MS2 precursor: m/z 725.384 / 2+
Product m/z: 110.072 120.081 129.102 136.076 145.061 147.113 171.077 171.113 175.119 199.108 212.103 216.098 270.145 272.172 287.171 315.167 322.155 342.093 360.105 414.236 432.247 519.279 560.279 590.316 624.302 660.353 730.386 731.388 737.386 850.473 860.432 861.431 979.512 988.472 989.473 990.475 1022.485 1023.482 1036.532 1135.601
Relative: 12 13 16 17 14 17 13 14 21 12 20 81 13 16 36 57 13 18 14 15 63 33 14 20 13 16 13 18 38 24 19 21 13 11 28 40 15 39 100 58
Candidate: SGAVVGEIFASPSTK, 99%
Mods: none
Molecular formula: C64H104N16O22
Monoisotopic mass: 1448.7511 Da
Bonds covered: 11 of 14
Measured neutral mass: 1448.753 Da
Peaks accounted for:
| m/z | ion |
|---|---|
| 120.081 | imm. F |
| 129.102 | y1-H2O+ |
| 145.061 | b2+ |
| 147.113 | y1+ |
| 171.113 | AV internal |
| 216.098 | b3+ |
| 287.171 | a4+ |
| 315.167 | b4+ |
| 414.236 | b5+ |
| 432.247 | y4+ |
| 519.279 | y5+ |
| 590.316 | y6+ |
| 737.386 | y7+ |
| 850.473 | y8+ |
| 979.512 | y9+ |
| 1036.532 | y10+ |
| 1135.601 | y11+ |

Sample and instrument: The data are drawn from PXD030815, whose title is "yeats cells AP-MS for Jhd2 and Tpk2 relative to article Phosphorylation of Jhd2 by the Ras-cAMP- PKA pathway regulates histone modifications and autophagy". Source organism: Saccharomyces cerevisiae. Protein digestion was performed with trypsin. Spectra were acquired by HCD fragmentation; the instrument was Q Exactive HF.